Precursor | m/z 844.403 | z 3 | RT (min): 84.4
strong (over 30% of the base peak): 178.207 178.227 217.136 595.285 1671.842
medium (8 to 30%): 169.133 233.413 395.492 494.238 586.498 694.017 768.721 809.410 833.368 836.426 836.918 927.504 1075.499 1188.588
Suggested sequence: LMEEDELPSWIIK[GG]DDAEVER
P(correct): 0.60
Measured neutral mass: 2530.187 Da
Peak labels:
y_7: 833.368
y_8: 1075.499
y_9: 1188.588
y_13: 1671.842
y_13^2+: 836.426
a_2: 217.136

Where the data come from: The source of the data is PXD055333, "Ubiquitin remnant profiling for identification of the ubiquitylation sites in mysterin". This one is from Homo sapiens. Conditions of this sample: strain: HEK293T; material: cells; genotype: mysterin RING finger and RZ finger mutant (H4014N/H4509A) overexpression; extract: K-ε-GG ubiquitin remnant peptide enrichment. The peptides come from proteins digested with trypsin. The peptide ions were fragmented by HCD; the mass spectrometer was Orbitrap Fusion Lumos.